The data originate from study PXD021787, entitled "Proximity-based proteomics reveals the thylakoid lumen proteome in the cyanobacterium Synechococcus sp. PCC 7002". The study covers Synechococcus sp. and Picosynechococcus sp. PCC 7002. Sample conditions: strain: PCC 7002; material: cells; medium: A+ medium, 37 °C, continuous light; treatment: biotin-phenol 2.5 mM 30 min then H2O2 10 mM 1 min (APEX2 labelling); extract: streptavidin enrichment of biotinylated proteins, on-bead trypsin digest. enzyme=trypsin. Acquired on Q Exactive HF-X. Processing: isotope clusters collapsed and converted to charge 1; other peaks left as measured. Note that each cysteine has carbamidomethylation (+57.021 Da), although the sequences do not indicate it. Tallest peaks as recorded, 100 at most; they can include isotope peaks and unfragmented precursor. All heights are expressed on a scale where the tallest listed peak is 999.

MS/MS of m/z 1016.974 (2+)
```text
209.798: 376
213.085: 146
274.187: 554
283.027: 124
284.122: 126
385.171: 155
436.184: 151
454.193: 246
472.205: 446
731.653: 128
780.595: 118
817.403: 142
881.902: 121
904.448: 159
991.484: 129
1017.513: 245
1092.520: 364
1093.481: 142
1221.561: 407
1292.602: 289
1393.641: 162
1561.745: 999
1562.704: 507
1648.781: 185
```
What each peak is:
y2 274.187
y8 817.403
y9 904.448
y10 991.484
y11 1092.520
y12 1221.561
y13 1292.602
y14 1393.641
y16 1561.745
y17 1648.781
b4 385.171
b5 472.205
b5-H2O 454.193
int(PD) 213.085
int(PDA) 284.122
Assignment: TPDASPATAETSSGATQADVR
Match probability: 0.99
Theoretical neutral mass: 2031.9345 Da | Bond coverage: 10 of 20 | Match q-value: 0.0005 | From protein: Translation initiation factor IF-2 (infB, B1XI09)